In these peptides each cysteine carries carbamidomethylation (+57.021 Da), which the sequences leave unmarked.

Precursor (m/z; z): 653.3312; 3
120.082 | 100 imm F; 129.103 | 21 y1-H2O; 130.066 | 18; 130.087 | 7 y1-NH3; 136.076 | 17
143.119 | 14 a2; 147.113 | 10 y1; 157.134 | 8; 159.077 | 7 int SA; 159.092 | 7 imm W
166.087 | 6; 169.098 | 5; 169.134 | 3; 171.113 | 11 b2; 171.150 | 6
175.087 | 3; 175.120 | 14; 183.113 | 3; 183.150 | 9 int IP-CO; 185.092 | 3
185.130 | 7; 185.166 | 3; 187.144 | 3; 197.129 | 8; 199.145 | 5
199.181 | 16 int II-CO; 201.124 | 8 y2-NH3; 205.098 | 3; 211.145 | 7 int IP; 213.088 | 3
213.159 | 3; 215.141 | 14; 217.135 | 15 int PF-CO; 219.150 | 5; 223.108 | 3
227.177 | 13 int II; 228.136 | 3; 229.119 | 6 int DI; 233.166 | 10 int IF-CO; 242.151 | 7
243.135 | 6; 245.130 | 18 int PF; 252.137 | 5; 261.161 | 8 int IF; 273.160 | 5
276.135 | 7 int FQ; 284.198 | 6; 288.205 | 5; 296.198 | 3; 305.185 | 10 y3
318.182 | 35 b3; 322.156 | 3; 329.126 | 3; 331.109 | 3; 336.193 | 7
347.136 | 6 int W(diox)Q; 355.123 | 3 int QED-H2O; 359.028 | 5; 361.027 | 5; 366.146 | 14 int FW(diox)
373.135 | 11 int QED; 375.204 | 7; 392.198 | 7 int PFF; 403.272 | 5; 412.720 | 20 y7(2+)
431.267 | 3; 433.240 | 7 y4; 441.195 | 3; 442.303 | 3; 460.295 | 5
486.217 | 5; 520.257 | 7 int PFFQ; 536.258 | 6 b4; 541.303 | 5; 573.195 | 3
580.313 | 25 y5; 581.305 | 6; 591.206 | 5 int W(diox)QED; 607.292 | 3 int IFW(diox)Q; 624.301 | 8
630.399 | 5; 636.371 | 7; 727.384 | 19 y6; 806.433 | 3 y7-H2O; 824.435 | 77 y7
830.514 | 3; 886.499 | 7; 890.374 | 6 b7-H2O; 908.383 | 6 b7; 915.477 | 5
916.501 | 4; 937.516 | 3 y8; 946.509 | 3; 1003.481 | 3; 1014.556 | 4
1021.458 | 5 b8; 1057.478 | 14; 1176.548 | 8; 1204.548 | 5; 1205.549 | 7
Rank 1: GIFW(diox)QEDIIPFFQSAK
Certainty: very likely
PTMs: dioxidation on W4; Theoretical neutral mass: 1956.9622 Da; Protein match: UDP-arabinopyranose mutase 1 (RGP1, Q9SRT9); Residues: 289-304; Residues whose order the peaks leave open: G1-I2, Q5-D7, S14-A15

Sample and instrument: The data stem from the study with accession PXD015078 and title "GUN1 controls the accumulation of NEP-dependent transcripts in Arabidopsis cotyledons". Sample from Arabidopsis thaliana. The sample: strain: Col-0; genotype: wild type; material: seedlings (cotyledons); treatment: none (no lincomycin); time: 6 days after sowing; extract: soluble protein fraction. Digestion enzyme: trypsin. Instrument = Q Exactive.